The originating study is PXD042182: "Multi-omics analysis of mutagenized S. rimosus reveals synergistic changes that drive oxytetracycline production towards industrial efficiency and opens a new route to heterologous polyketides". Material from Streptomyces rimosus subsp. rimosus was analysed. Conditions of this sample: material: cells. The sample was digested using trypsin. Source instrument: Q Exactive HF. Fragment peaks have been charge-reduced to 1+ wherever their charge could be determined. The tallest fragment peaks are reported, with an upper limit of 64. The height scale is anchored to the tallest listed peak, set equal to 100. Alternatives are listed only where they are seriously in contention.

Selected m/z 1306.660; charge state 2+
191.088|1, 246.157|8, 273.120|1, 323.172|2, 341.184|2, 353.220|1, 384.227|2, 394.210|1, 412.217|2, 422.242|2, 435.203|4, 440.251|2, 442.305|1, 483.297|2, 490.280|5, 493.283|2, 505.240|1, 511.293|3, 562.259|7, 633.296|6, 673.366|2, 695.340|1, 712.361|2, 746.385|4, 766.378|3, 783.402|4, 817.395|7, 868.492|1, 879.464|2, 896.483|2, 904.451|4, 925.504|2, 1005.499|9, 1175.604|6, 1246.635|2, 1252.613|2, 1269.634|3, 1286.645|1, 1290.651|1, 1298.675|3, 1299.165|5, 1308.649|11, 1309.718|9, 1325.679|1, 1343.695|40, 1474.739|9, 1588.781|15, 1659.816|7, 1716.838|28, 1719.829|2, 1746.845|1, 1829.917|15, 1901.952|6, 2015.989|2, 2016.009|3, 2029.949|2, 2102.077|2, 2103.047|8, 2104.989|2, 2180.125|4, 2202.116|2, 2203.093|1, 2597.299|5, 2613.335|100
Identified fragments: [(1343.70, "y15"), (1716.84, "y19"), (1829.92, "y20"), (1588.78, "y17"), (1005.50, "y11"), (1474.74, "y16"), (246.16, "y2"), (1659.82, "y18"), (562.26, "y6"), (633.30, "y7"), (1175.60, "y13"), (904.45, "y10"), (746.39, "y8"), (783.40, "b9"), (1269.63, "b14"), (511.29, "b6"), (766.38, "b9-17"), (493.28, "b6-18"), (1246.64, "y14"), (440.25, "internal PAGIT"), (341.18, "internal SGPV"), (712.36, "b8"), (879.46, "b10-17"), (384.23, "a5"), (412.22, "b5"), (1252.61, "b14-17"), (483.30, "a6"), (896.48, "b10"), (273.12, "internal SNA"), (868.49, "a10"), (505.24, "y5"), (1325.68, "y15-18"), (394.21, "b5-18"), (353.22, "internal GPVV"), (695.34, "b8-17")]
Sequence: ASGPVVSNALGANMPAGITSALAGGSDAR (0.99)
PTMs: none
Formula: C108H182N34O39S
Bonds covered: 18 of 28
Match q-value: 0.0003
From protein: Lipid II isoglutaminyl synthase (glutamine-hydrolyzing) subunit MurT (murT, A0ABY3ZEP3)
Residues: 81-109
Organism: Streptomyces rimosus
Precursor neutral mass: 2611.305 Da
Residues whose order the peaks leave open: A1-V5, S7-N8, G17-I18, S20-A21, G25-D27, A28-R29